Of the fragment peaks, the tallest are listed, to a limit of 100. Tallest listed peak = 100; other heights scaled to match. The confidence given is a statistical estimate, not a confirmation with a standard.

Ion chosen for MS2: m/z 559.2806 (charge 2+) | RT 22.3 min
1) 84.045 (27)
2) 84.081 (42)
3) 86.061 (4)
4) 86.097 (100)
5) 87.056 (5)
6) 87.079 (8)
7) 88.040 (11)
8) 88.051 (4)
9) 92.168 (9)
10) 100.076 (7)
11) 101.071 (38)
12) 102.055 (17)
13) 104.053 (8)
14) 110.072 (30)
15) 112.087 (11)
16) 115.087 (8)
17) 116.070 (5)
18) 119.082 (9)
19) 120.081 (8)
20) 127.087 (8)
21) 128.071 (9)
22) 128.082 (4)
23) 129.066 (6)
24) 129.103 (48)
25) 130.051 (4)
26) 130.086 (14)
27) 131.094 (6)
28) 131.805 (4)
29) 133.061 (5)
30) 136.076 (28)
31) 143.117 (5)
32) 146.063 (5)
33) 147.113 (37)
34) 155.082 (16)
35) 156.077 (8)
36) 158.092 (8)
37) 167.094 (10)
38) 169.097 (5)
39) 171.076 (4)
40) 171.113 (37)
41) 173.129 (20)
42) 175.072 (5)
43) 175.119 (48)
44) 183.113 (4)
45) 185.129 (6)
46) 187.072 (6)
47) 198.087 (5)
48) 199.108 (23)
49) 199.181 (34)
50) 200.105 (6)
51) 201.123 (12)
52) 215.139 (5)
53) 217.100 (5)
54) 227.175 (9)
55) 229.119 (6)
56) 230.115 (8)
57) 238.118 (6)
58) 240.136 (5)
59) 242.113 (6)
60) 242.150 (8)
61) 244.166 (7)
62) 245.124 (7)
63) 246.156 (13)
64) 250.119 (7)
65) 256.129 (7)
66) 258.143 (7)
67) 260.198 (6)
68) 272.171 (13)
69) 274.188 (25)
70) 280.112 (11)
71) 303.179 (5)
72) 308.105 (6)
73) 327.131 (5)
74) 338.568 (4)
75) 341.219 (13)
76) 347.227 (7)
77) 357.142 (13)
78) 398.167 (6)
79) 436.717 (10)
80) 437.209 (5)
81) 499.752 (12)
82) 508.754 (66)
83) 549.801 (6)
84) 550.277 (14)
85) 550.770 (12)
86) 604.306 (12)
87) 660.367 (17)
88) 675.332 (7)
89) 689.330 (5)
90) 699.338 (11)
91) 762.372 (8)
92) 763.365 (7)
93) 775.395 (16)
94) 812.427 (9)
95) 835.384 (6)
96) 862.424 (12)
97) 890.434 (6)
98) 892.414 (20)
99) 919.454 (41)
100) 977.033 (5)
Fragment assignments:
175.119  y1
274.188  y2
660.367  y6
775.395  y7
862.424  y8
919.454  y9
508.754  y10++
199.108  b2
256.129  b3
158.092  y1-NH3
499.752  y10-H2O++
238.118  b3-H2O
171.113  a2
550.277  precursor-H2O++
550.770  precursor-NH3++
240.136  int. GTV-H2O
242.113  int. PGS
258.143  int. GTV
357.142  int. PGSD
84.045  E-H2O immonium
88.040  D immonium
102.055  E immonium
112.087  R-NH3 immonium
Proposed sequence: TPGSDGTVEVR
How sure: 99%
Formula: C45H76N14O19
Calculated mass: 1116.5411 Da
Matched intensity: 33%
Bond coverage: 7 of 10
Measured neutral mass: 1116.547 Da
Residues the ladder does not order: G6-E9

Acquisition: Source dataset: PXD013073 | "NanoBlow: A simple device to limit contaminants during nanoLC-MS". Species: Mus musculus. The sample: material: brain tryptic digest; dose: 100 ng peptide injected. Proteolysis was carried out with trypsin. Spectra were recorded on Q Exactive using HCD fragmentation.